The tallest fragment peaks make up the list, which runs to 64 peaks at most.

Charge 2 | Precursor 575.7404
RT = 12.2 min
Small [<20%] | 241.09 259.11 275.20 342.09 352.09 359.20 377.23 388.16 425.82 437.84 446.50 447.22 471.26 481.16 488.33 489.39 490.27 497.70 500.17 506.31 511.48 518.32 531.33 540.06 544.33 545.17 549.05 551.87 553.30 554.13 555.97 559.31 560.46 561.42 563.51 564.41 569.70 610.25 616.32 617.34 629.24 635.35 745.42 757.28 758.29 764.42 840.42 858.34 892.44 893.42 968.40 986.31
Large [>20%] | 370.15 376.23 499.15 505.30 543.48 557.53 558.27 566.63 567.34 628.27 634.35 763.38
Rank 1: EEEEEETQK (prob. 0.99)
Chemical formula: C45H71N11O24
Calculated mass: 1149.4673 Da
Precursor mass error: -1.0 ppm
Cleavages seen: 6 of 8
Observed mass: 1149.466 Da
Order not fixed by the main ion series: Q8-K9
Peaks accounted for: 275.20 [y2] | 376.23 [y3] | 505.30 [y4] | 634.35 [y5] | 763.38 [y6] | 892.44 [y7] | 259.11 [b2] | 388.16 [b3] | 359.20 [y3-NH3] | 488.33 [y4-NH3] | 616.32 [y5-H2O] | 745.42 [y6-H2O] | 437.84 [y7-H2O++] | 241.09 [b2-H2O] | 370.15 [b3-H2O] | 499.15 [b4-H2O] | 628.27 [b5-H2O] | 757.28 [b6-H2O] | 858.34 [b7-H2O] | 986.31 [b8-H2O] | 566.63 [precursor-H2O++] | 377.23 [y3 M+1] | 500.17 [b4-H2O M+1] | 506.31 [y4 M+1] | 629.24 [b5-H2O M+1] | 635.35 [y5 M+1] | 758.29 [b6-H2O M+1] | 764.42 [y6 M+1] | 893.42 [y7 M+1]

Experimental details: Sample details: run type: standard; material: synthetic tryptic peptide pool. MS instrument: Orbitrap Fusion ETD | fragmentation: CID. Fragment m/z values are accurate only to about 0.5. Source: synthetic peptides.